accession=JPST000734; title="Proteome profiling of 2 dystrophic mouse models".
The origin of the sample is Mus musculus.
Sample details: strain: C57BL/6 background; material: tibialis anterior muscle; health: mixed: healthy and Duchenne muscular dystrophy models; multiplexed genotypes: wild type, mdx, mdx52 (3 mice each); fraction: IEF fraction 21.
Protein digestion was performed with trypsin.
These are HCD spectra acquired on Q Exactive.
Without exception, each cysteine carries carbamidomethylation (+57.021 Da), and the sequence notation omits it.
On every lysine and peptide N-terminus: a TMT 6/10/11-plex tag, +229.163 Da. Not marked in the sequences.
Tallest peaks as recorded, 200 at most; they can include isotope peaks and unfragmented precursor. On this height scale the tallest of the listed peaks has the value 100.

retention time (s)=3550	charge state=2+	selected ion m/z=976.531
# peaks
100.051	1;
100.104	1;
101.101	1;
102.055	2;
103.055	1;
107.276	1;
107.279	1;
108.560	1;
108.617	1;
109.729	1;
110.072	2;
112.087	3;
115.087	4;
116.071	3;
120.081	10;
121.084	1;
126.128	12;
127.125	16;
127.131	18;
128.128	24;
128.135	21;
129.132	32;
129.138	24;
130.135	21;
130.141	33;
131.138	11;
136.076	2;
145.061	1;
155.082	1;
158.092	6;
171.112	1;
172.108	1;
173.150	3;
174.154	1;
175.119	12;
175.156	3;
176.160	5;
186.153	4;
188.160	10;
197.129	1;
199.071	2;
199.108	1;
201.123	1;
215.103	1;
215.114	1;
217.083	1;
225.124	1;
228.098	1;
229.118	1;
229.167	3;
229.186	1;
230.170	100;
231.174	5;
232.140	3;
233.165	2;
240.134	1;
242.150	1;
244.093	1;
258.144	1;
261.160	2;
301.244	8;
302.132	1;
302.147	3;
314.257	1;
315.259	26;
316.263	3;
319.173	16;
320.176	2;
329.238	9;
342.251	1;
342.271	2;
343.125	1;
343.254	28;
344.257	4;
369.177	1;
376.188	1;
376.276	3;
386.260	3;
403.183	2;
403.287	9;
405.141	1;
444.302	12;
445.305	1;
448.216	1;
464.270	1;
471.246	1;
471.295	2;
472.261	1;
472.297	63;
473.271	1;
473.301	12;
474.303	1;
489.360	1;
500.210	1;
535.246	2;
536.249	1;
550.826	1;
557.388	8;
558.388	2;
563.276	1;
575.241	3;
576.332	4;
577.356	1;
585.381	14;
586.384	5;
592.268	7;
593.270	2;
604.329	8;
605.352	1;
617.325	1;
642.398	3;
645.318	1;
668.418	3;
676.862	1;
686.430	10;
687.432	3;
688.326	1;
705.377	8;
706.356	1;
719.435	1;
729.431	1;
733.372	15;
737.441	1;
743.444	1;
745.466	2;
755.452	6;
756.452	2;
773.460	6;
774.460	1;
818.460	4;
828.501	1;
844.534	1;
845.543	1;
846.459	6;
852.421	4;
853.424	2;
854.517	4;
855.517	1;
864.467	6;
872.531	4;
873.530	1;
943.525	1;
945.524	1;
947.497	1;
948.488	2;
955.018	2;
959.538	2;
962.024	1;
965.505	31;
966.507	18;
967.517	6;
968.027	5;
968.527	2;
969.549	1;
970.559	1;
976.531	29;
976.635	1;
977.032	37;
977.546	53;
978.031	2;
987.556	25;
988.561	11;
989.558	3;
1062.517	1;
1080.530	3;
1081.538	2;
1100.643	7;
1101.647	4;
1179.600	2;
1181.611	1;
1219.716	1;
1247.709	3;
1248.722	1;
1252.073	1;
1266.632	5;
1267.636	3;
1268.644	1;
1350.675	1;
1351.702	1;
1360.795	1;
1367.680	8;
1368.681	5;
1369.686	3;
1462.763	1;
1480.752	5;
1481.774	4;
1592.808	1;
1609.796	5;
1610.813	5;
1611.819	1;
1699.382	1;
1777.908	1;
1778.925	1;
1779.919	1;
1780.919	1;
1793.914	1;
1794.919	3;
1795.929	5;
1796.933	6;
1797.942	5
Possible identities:
- IEITSVDLFLGSESGR, probability 99%
Formula: C83[13C]4H143N20[15N]O29; Bonds covered: 15 of 15; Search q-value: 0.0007
Marked peaks: 102.055 (imm E) | 112.087 (imm R-NH3) | 120.081 (imm F) | 121.084 (imm F M+1) | 126.128 (reporter ion) | 127.125 (reporter ion) | 127.131 (reporter ion) | 128.128 (reporter ion) | 128.135 (reporter ion) | 129.132 (reporter ion) | 129.138 (reporter ion) | 130.135 (reporter ion) | 130.141 (reporter ion) | 131.138 (reporter ion) | 145.061 (GS internal) | 158.092 (y1-NH3) | 171.112 (LG internal) | 175.119 (y1) | 199.071 (SE-H2O internal) | 201.123 (DL-CO internal) | 215.103 (VD internal) | 215.114 (y2-NH3) | 217.083 (SE internal) | 229.118 (DL internal) | 230.170 (tag ion) | 231.174 (tag ion M+1) | 232.140 (y2) | 233.165 (LF-CO internal) | 240.134 (LGS-H2O internal) | 258.144 (LGS internal) | 261.160 (LF internal) | 302.132 (SVD internal) | 302.147 (y3-NH3) | 315.259 (a1) | 316.263 (a1 M+1) | 319.173 (y3) | 320.176 (y3 M+1) | 343.254 (b1) | 344.257 (b1 M+1) | 376.188 (DLF internal) | 403.183 (TSVD internal) | 444.302 (a2) | 445.305 (a2 M+1) | 448.216 (y4) | 472.297 (b2) | 473.301 (b2 M+1) | 474.303 (b2 M+2) | 535.246 (y5) | 536.249 (y5 M+1) | 557.388 (a3) | 558.388 (a3 M+1) | 575.241 (y6-NH3) | 585.381 (b3) | 586.384 (b3 M+1) | 592.268 (y6) | 593.270 (y6 M+1) | 668.418 (b4-H2O) | 686.430 (b4) | 687.432 (b4 M+1) | 688.326 (y7-NH3) | 745.466 (a5) | 755.452 (b5-H2O) | 756.452 (b5-H2O M+1) | 773.460 (b5) | 774.460 (b5 M+1) | 844.534 (a6) | 845.543 (a6 M+1) | 852.421 (y8) | 853.424 (y8 M+1) | 854.517 (b6-H2O) | 855.517 (b6-H2O M+1) | 872.531 (b6) | 873.530 (b6 M+1) | 947.497 (y9-H2O) | 965.505 (y9) | 966.507 (y9 M+1) | 967.517 (y9 M+2) | 968.527 (y9 M+3) | 969.549 (b7-H2O) | 970.559 (b7-H2O M+1) | 976.531 (prec^2) | 977.032 (prec^2 M+1) | 987.556 (b7) | 988.561 (b7 M+1) | 989.558 (b7 M+2) | 1062.517 (y10-H2O) | 1080.530 (y10) | 1081.538 (y10 M+1) | 1100.643 (b8) | 1101.647 (b8 M+1) | 1179.600 (y11) | 1219.716 (a9) | 1247.709 (b9) | 1248.722 (b9 M+1) | 1266.632 (y12) | 1267.636 (y12 M+1) | 1268.644 (y12 M+2) | 1360.795 (b10) | 1367.680 (y13) | 1368.681 (y13 M+1) | 1369.686 (y13 M+2) | 1462.763 (y14-H2O) | 1480.752 (y14) | 1609.796 (y15)